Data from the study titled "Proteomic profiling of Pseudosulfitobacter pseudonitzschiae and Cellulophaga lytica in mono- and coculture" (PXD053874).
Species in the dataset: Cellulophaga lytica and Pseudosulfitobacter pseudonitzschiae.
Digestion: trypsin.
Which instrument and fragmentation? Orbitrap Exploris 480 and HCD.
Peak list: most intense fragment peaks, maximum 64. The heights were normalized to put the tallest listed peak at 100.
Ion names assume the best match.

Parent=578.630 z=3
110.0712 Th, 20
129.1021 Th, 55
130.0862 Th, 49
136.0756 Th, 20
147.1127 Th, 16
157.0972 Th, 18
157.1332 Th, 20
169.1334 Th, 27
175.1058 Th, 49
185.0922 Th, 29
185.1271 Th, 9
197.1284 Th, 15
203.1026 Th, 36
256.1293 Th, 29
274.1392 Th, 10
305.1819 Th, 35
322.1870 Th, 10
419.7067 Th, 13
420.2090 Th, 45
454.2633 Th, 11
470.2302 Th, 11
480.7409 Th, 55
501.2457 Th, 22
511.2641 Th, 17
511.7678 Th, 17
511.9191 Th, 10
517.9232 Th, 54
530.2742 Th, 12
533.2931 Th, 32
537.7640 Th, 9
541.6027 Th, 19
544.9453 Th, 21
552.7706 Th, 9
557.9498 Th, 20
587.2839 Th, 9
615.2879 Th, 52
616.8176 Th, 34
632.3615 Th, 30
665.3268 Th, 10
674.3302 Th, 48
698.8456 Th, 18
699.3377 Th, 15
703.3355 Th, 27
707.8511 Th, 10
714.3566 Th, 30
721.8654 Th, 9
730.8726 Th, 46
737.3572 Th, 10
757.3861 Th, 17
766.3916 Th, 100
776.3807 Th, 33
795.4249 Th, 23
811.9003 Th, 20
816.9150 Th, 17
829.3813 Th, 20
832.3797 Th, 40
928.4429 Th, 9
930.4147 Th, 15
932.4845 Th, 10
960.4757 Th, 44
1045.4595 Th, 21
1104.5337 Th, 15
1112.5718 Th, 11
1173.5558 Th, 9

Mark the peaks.
147.1127 y(1), 305.1819 y(3), 420.2090 y(4), 533.2931 y(5), 632.3615 y(6), 795.4249 y(7), 932.4845 y(8), 1104.5337 y(10), 552.7706 y(10) 2+, 616.8176 y(11) 2+, 674.3302 y(12) 2+, 730.8726 y(13) 2+, 766.3916 y(14) 2+, 511.2641 y(14) 3+, 816.9150 y(15) 2+, 544.9453 y(15) 3+, 203.1026 b(2), 274.1392 b(3), 470.2302 b(9) 2+, 129.1021 y(1)-H2O, 130.0862 y(1)-NH3, 665.3268 y(12)-H2O 2+, 721.8654 y(13)-H2O 2+, 757.3861 y(14)-H2O 2+, 185.0922 b(2)-H2O, 256.1293 b(3)-H2O, 175.1058 a(2), 157.1332 AI-CO internal, 185.1271 AI internal, 110.0712 imm. H, 136.0756 imm. Y

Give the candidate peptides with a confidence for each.
TTAIDKGDHYVLN(deam)GTK (confidence 0.99)